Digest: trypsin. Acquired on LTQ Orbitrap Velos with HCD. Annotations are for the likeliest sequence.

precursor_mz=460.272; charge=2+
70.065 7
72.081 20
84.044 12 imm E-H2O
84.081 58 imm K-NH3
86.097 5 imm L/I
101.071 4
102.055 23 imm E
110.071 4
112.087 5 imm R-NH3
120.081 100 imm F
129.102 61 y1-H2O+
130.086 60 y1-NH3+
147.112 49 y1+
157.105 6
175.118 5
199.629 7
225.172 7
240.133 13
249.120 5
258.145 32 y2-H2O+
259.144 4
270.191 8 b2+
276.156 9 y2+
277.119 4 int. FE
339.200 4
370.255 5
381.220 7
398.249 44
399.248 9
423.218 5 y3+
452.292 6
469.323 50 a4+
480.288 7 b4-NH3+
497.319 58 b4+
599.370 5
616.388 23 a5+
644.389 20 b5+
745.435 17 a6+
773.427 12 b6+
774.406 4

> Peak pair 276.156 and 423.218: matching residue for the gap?
Between the peaks lies a gap of 147.062, matching phenylalanine (F), for which the residue mass is 147.068.

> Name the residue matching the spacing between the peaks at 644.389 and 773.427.
The interval measures 129.038 and matches glutamate (E), residue mass 129.043.

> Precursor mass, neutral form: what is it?
First m/z − 1.00728, then × 2: 918.529 Da.

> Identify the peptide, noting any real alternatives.
1) RLINFEK [strong, 95%]

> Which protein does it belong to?
Ral guanine nucleotide dissociation stimulator (Ralgds, Q03385), residues 526 to 532.

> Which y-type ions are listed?
y1, y2 and y3.

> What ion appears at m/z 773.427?
The signal at m/z 773.427 corresponds to b6+, namely the first 6 residues (RLINFE), charge 1+.